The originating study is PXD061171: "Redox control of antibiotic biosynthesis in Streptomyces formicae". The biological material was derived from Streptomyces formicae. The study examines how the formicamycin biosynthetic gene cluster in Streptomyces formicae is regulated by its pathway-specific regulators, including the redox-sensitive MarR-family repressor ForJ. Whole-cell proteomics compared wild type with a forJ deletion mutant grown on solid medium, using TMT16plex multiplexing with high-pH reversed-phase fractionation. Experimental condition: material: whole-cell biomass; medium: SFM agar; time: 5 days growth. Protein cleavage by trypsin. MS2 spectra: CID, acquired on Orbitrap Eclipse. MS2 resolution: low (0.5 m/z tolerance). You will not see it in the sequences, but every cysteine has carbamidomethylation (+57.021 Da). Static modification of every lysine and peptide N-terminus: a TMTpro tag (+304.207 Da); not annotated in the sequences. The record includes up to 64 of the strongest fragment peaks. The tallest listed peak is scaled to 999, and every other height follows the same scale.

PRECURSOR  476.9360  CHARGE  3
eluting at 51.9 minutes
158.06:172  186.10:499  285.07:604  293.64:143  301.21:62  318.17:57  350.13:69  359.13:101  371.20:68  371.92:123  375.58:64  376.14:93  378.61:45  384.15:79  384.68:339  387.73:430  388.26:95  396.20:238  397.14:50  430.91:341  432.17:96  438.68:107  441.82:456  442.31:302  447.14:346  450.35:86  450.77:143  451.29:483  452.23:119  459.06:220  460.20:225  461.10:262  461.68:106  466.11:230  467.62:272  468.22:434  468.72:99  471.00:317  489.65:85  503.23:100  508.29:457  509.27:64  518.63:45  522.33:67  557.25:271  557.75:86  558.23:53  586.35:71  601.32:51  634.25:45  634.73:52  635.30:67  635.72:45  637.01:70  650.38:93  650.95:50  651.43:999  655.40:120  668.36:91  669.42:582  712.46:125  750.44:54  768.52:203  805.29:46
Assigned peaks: 451.29 y(1) +K; 508.29 y(2) +G; 655.40 y(3) +F; 712.46 y(4) +G; 466.11 y(6)^2 +SM; 442.31 b(1) +H; 586.35 b(3) +GS; 293.64 b(3)^2; 359.13 b(4)^2 +M; 387.73 b(5)^2 +G; 461.10 b(6)^2 +F; 489.65 b(7)^2 +G; 471.00 prec-H2O^3; 452.23 y(1) M+1; 509.27 y(2) M+1
Best candidate: HGSMGFGK (prob. 99%)
Chemical formula: C51[13C]14H103N13[15N]4O16S; Theoretical neutral mass: 1427.7840 Da; Error: +1.5 ppm; Share of listed intensity explained: 28%; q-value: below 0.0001; Observed mass: 1427.786 Da